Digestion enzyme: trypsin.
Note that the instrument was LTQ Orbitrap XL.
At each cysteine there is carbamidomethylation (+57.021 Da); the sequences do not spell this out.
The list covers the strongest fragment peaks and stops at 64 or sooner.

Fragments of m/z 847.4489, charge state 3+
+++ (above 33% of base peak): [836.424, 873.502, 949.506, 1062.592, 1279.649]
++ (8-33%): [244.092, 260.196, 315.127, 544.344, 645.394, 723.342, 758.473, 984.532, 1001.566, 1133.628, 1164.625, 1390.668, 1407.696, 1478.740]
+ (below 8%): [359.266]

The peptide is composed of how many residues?
Residue count: 23.

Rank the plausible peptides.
{"VSGHLNDILLAQDYQDLTGQVIK": "almost certain"}

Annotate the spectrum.
int QD (244.092), y2 (260.196), int AQD (315.127), y3 (359.266), y5 (544.344), y6 (645.394), b7 (723.342), y7 (758.473), b8 (836.424), y8 (873.502), b9 (949.506), y9-NH3 (984.532), y9 (1001.566), b10 (1062.592), b11 (1133.628), y10 (1164.625), y11 (1279.649), y12-NH3 (1390.668), y12 (1407.696), y13 (1478.740)

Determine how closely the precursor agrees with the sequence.
The theoretical m/z is 847.4500, which gives an error of -1.3 ppm.